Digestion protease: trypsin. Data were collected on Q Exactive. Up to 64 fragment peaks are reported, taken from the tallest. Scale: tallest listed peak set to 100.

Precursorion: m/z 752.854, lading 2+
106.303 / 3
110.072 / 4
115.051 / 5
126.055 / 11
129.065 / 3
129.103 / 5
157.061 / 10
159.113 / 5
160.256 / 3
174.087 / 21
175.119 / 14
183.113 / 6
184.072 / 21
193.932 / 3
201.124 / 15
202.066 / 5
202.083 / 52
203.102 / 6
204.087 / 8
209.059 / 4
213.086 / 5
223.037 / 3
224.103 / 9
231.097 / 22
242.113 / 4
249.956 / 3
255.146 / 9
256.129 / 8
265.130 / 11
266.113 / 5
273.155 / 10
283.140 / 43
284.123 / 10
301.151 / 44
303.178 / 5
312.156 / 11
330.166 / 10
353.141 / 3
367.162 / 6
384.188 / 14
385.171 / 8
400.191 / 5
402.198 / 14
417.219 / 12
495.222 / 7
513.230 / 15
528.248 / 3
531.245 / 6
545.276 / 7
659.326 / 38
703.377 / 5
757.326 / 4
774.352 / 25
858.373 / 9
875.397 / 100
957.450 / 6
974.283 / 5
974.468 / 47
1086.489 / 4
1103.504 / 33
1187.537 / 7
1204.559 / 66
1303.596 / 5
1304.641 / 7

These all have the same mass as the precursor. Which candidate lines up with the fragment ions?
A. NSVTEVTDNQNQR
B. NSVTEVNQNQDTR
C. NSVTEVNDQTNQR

A, peptide NSVTEVTDNQNQR.

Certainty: 99%
Interpreted peaks: y1 at 175.119 | y2 at 303.178 | y3 at 417.219 | y4 at 545.276 | y5 at 659.326 | y6 at 774.352 | y7 at 875.397 | y8 at 974.468 | y9 at 1103.504 | y10 at 1204.559 | b2 at 202.083 | b3 at 301.151 | b4 at 402.198 | b5 at 531.245 | y3-17 at 400.191 | y4-17 at 528.248 | y6-17 at 757.326 | y7-17 at 858.373 | y8-17 at 957.450 | y9-17 at 1086.489 | y10-17 at 1187.537 | b2-18 at 184.072 | b3-18 at 283.140 | b3-17 at 284.123 | b4-18 at 384.188 | b4-17 at 385.171 | b5-18 at 513.230 | a2 at 174.087 | a3 at 273.155 | internal VT-18 at 183.113 | internal VT at 201.124 | internal TE-28 at 203.102 | internal TE-18 at 213.086 | internal TE at 231.097 | internal VTE-18 at 312.156 | internal VTE at 330.166